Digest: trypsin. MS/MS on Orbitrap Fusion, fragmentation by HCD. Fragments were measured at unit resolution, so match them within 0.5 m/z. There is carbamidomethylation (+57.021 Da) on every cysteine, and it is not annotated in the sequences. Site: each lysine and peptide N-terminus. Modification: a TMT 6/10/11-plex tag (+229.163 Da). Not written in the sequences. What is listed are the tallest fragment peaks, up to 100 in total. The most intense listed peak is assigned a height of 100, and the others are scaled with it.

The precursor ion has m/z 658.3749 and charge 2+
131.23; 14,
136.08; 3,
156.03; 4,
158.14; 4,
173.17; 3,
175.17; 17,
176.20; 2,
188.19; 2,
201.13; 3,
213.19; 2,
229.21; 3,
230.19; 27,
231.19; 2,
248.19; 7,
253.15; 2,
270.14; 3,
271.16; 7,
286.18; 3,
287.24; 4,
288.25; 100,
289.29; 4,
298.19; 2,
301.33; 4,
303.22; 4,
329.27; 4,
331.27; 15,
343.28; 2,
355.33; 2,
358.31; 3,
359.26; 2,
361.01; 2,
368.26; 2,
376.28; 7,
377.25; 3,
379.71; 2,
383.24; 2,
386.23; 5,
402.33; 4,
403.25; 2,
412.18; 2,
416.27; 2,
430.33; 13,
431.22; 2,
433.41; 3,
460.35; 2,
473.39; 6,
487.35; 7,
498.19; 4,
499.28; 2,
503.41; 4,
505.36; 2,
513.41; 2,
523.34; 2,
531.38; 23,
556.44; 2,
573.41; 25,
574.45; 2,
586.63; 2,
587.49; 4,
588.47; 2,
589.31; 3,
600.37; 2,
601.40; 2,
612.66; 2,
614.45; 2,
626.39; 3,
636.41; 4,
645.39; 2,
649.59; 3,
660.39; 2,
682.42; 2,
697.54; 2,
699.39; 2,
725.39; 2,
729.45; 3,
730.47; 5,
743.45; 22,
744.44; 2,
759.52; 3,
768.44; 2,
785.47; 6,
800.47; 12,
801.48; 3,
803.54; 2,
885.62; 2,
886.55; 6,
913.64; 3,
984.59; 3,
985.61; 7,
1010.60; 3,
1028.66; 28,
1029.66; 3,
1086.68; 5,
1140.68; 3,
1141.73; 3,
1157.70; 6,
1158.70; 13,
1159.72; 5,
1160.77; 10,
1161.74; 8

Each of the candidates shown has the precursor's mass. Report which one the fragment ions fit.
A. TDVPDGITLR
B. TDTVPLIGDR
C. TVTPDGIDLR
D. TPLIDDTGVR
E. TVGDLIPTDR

Result: C, TVTPDGIDLR. Matches among the b and y ions: 7 for A, 8 for B, 16 for C, 4 for D and 9 for E.

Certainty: very strong
Marked peaks: 288.25 [y2], 1028.66 [b8], 573.41 [y5], 531.38 [b3], 743.45 [b5], 175.17 [y1], 331.27 [b1], 430.33 [b2], 800.47 [b6], 985.61 [y9], 785.47 [y7], 886.55 [y8], 386.23 [y3-NH3], 158.14 [y1-NH3], 503.41 [a3], 402.33 [a2], 303.22 [a1], 1029.66 [b8 isotope], 913.64 [b7], 1010.60 [b8-H2O], 801.48 [b6 isotope], 431.22 [b2 isotope], 574.45 [y5 isotope], 885.62 [a7], 403.25 [y3], 768.44 [y7-NH3], 513.41 [b3-H2O], 744.44 [b5 isotope]